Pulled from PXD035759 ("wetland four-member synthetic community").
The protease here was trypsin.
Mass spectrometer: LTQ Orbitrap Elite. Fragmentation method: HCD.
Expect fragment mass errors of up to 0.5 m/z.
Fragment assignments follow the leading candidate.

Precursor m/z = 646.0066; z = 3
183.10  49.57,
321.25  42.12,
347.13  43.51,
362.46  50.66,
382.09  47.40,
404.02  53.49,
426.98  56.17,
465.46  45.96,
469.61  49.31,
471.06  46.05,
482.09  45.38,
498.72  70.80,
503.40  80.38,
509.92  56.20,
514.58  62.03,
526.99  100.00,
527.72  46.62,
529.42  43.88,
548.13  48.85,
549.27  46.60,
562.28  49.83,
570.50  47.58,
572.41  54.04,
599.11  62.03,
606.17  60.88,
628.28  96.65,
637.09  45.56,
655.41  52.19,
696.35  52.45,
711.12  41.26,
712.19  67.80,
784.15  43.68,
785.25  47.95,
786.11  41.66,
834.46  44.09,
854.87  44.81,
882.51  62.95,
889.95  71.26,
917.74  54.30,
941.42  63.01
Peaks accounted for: y3 = 347.13 | y5 = 503.40 | y9 = 941.42 | y10++ = 527.72 | b8 = 882.51 | b9++ = 498.72 | b10++ = 526.99 | b11++ = 562.28
Call: VTVKPEVELGAYM[+15.9949]GVEAK [probable]
Monoisotopic mass: 1935.0023 Da
Precursor error: -2.2 ppm
Explained intensity: 24%
Bond coverage: 6 of 17
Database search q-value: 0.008
Source protein: Trigger factor (tig, B8I8F4)
Location: 110-127
Order not fixed by the main ion series: V1-E8, Y12-M13, G14-V15, E16-K18